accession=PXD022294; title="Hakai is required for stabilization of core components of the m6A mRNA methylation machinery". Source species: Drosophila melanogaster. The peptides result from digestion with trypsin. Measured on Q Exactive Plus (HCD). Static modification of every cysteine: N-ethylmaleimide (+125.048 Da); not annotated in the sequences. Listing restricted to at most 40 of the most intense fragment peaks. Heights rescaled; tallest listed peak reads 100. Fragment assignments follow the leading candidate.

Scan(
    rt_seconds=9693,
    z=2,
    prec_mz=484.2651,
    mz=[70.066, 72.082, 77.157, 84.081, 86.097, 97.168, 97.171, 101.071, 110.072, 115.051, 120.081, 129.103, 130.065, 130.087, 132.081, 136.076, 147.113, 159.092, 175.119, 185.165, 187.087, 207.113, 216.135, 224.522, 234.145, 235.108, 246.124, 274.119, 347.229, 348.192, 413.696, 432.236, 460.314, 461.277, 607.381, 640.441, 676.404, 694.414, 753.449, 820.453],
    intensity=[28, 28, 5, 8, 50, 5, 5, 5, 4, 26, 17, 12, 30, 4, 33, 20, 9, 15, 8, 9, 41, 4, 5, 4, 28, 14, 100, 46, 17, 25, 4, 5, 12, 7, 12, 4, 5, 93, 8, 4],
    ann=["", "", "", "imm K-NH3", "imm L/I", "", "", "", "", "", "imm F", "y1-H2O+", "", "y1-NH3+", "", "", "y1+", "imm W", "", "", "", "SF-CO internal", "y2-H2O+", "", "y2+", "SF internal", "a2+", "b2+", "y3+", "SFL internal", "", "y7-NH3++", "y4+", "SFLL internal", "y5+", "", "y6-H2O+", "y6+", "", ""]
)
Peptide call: SWSFLLSK (99%)
Mods: none
Theoretical neutral mass: 966.5175 Da
Precursor error: -1.9 ppm
Backbone bonds with an ion: 6 of 7
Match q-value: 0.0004
Protein: Mediator of RNA polymerase II transcription subunit 13 (skd, Q7KTX8)
Organism: Drosophila melanogaster